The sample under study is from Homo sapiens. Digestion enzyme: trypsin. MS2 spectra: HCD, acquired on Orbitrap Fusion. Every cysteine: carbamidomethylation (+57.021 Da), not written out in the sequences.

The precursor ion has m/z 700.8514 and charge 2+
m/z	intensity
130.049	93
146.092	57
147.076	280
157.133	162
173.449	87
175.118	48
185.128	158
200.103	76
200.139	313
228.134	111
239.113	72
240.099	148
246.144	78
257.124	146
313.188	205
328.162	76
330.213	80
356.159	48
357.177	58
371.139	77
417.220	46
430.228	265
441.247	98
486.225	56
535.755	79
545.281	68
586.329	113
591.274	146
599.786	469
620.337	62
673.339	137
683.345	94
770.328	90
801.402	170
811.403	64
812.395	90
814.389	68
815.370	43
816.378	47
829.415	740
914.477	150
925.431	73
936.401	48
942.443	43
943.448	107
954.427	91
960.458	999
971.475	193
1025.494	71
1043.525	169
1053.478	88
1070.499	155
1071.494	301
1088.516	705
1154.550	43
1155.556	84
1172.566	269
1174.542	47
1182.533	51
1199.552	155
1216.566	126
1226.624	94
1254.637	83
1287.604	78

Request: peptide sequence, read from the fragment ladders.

Precursor at m/z 700.8514 and 2+, hence neutral mass 1399.688 Da.

y ions, from the C-terminus, starting at water plus a proton (19.018):
y1 147.076: +128.058 = Q
y2 246.144: +99.068 = V
y4 430.228: +184.084 = a gap, perhaps P + S
y5 586.329: +156.101 = R
y7 829.415: +243.086 = a gap, perhaps D + Q, or E + N, or G + W
y8 960.458: +131.043 = M
y9 1088.516: +128.058 = Q
y10 1216.566: +128.050 = Q
y11 1287.604: +71.038 = A
The gap from the last y ion to the whole peptide (MH+) is 113.09, which corresponds to L/I

From a start of one proton (1.007), the b ions read from the N-terminal end:
b2 185.128: +184.121 = a gap, perhaps A + L/I
b3 313.188: +128.060 = Q
b4 441.247: +128.059 = Q
b? 815.370: +374.123 = an open gap
b? 971.475: +156.105 = R
b? 1155.556: +184.081 = a gap, perhaps P + S
b? 1254.637: +99.081 = V
Last b ion to whole peptide (MH+, less water): 128.05 = Q

Reading, N- to C-terminus: LAQQM[gap 243.086]R[gap 184.081]VQ (unresolved stretches are given as masses). Mass does not tell L from I, so L stands for either.

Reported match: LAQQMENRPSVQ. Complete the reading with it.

Gap 243.086 -> EN (243.086)
Gap 184.081 -> PS (184.085)
Total: 1399.688 Da calculated, 1399.688 Da from the precursor.

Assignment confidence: 99%
Peak labels: [(130.049, "y1-17"), (147.076, "y1"), (157.133, "a2"), (185.128, "b2"), (200.103, "AQ internal"), (228.134, "y2-18"), (246.144, "y2"), (257.124, "QQ internal"), (313.188, "b3"), (328.162, "AQQ internal"), (430.228, "y4"), (441.247, "b4"), (535.755, "y9-18^2"), (586.329, "y5"), (599.786, "y10-18^2"), (683.345, "y6-17"), (811.403, "y7-18"), (812.395, "y7-17"), (815.370, "b7"), (829.415, "y7"), (942.443, "y8-18"), (960.458, "y8"), (971.475, "b8"), (1070.499, "y9-18"), (1071.494, "y9-17"), (1088.516, "y9"), (1155.556, "b10"), (1199.552, "y10-17"), (1216.566, "y10"), (1226.624, "a11"), (1254.637, "b11"), (1287.604, "y11")]